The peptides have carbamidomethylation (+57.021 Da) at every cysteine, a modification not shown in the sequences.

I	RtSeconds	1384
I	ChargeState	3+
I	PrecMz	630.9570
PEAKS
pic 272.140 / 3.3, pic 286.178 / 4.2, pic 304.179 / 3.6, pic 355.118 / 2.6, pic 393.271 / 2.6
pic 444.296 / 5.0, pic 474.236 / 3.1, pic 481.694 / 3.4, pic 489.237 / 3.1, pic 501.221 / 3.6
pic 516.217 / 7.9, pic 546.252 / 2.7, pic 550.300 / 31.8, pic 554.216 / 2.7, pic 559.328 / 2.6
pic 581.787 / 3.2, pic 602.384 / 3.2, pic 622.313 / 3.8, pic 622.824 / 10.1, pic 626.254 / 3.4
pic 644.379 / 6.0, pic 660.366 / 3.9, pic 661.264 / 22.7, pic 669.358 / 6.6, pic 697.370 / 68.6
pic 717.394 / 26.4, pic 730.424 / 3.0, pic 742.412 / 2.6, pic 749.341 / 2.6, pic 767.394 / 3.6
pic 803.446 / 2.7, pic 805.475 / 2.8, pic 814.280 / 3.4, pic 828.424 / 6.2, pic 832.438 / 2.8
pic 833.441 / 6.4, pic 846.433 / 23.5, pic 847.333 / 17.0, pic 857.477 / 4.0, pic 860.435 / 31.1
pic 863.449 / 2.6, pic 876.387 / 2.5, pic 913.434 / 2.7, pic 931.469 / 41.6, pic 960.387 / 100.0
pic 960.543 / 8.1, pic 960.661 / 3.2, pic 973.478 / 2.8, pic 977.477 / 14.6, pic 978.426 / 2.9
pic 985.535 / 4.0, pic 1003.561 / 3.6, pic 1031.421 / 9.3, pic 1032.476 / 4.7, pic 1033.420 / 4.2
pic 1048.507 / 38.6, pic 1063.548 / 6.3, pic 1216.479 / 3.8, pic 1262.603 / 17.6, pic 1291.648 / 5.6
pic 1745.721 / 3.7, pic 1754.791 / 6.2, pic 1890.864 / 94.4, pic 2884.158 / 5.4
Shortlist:
  HAIVEFYAP[+15.9949]WCGHCK	75%
  HAIVEFYAPW[+15.9949]CGHCK	15%
Positional isomers that this scan does not fully resolve.
Neutral mass: 1889.849 Da
Fragment annotation under the best match: 304.179 b3-H2O | 355.118 int CGH | 501.221 y4 | 516.217 y8++ | 550.300 b5 | 661.264 y5 | 697.370 b6 | 814.280 int P[+15.9949]WCGHC | 832.438 a7 | 847.333 y6 | 860.435 b7 | 931.469 b8 | 960.387 y7 | 1031.421 y8

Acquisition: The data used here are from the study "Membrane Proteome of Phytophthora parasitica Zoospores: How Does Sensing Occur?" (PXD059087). Derived from Phytophthora nicotianae. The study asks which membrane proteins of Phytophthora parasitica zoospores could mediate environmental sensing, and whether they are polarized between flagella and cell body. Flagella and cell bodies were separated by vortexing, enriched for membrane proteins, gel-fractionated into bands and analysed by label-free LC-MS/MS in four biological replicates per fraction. Proteins were subjected to digestion with trypsin. The data come from timsTOF Pro.